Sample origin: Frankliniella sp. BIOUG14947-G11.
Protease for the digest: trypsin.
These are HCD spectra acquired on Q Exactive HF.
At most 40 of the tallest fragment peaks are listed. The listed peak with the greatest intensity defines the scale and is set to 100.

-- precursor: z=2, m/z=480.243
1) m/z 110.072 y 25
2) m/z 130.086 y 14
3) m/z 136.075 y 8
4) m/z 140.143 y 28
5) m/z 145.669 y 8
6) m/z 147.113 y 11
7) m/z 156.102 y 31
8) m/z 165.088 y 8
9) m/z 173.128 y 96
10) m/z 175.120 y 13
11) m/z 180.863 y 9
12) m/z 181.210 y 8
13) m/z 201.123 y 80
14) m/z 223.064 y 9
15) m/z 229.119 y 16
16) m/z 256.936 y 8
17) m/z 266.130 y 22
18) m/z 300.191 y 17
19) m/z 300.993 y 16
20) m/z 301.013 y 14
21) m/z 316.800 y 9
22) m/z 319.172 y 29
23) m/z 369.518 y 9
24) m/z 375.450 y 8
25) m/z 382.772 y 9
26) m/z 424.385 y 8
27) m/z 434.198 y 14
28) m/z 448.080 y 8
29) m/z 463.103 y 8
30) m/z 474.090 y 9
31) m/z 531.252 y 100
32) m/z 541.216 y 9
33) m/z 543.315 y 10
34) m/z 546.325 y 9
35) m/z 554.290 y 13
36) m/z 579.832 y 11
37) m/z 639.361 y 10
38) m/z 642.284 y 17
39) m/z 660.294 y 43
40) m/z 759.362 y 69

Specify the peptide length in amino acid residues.
The peptide has 9 residues.

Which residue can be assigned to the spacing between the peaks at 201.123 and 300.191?
Here the gap is 99.068, a match for valine (V) with its residue mass of 99.068.

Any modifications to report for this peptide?
Negative.

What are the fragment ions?
y1 +R 175.120, y3 +GS 319.172, y4 +D 434.198, y5 +P 531.252, y5 2+ 266.130, y6 +E 660.294, y7 +V 759.362, b2 +SL 201.123, b3 +V 300.191, y6-H2O 642.284, a2 173.128, internal VE 229.119

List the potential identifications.
SLVEPDGSR
P(correct): 99%
Next best: nothing close

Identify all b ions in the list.
b2 and b3.

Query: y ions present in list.
y1, y3, y4, y5, y6 and y7.